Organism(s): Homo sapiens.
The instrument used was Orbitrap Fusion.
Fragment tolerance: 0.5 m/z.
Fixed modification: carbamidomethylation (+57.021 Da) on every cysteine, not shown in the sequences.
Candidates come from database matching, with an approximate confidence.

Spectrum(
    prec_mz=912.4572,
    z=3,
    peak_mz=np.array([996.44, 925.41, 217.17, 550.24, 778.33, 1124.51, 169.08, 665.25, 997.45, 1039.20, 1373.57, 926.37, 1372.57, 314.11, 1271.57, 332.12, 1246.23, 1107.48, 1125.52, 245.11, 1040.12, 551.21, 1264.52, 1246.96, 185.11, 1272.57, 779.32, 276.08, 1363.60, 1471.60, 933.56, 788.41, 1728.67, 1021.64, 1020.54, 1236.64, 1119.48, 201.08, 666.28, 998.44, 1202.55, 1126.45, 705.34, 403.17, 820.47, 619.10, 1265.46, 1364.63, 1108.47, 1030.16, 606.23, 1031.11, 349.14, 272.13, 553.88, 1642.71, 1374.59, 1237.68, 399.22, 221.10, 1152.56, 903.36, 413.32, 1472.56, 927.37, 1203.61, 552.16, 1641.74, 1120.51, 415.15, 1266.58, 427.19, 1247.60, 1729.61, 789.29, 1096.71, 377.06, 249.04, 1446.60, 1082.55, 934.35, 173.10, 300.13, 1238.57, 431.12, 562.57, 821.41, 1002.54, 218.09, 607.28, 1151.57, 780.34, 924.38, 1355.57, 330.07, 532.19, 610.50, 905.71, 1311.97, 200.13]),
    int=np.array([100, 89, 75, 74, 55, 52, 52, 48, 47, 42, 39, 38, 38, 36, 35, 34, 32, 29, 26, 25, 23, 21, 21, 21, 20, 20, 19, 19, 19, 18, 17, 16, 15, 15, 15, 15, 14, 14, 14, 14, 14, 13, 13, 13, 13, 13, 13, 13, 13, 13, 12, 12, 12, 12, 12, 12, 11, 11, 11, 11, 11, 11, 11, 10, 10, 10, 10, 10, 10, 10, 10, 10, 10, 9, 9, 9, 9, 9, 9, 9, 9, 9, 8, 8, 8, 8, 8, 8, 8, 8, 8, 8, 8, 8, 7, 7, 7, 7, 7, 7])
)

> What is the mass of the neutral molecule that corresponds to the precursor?
That works out to 2734.350 Da: (m/z − 1.00728) × 3.

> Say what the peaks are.
185.11 y1, 217.17 a2, 245.11 b2, 272.13 y2, 314.11 b3-H2O, 330.07 b6 2+, 332.12 b3, 403.17 y3, 427.19 b4-H2O, 532.19 y4-H2O, 550.24 y4, 551.21 y4 iso1, 665.25 y5, 666.28 y5 iso1, 778.33 y6, 779.32 y6 iso1, 924.38 y16-H2O 2+, 925.41 y7, 926.37 y7 iso1, 933.56 y16 2+, 996.44 y8, 997.45 y8 iso1, 1030.16 y18-H2O 2+, 1039.20 y18 2+, 1096.71 y19 2+, 1107.48 y9-NH3, 1108.47 y9-NH3 iso1, 1124.51 y9, 1125.52 y9 iso1, 1151.57 b11, 1202.55 y21 2+, 1246.23 y22 2+, 1247.60 b12-NH3, 1264.52 b12, 1265.46 b12 iso1, 1271.57 y10, 1272.57 y10 iso1, 1311.97 y23 2+, 1355.57 y11-NH3, 1363.60 b13, 1364.63 b13 iso1, 1372.57 y11, 1373.57 y11 iso1, 1471.60 y12, 1472.56 y12 iso1, 1641.74 y14, 1642.71 y14 iso1

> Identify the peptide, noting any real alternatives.
IMSLVDPNHSGLVTFQAFIDFMSR[Label:13C(6)15N(4)] [99%]